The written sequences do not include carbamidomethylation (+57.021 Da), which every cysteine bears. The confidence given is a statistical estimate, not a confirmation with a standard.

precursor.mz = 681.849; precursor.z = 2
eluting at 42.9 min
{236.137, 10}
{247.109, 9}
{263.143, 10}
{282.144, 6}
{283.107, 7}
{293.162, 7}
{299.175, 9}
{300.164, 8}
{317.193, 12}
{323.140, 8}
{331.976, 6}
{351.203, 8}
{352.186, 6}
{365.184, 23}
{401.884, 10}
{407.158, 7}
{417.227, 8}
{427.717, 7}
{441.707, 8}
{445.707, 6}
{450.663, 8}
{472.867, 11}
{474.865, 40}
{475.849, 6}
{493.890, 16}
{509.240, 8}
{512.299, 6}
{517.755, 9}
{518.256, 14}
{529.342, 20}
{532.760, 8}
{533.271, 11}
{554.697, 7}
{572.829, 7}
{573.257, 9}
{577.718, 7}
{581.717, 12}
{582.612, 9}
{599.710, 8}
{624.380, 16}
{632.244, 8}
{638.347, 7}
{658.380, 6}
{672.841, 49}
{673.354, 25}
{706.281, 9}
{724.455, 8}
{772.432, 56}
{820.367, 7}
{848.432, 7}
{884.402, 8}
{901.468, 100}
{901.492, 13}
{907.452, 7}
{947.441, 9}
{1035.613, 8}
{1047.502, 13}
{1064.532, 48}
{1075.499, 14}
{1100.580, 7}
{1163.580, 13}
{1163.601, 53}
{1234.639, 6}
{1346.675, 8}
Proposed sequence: QAVYENELVAAR [high, 99%]
Modifications: none
Chemical formula: C59H95N17O20
Intensity explained: 45%
Bond coverage: 9 of 11
Protein: Zona pellucida sperm-binding protein 4 (ZP4, Q9BH11)
Species: Bos taurus
Order not shown by the fragments: A10-R12
Fragment matches:
282.14,b3-NH3
299.18,b3
300.16,y3-NH3
317.19,y3
529.34,y5
573.26,b5-H2O
658.38,y6
672.84,prec-H2O++
772.43,y7
901.47,y8
947.44,b8
1047.50,y9-NH3
1064.53,y9
1163.60,y10
1234.64,y11

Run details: Sample organism: Bos taurus. Digested with trypsin. Acquired on timsTOF Pro.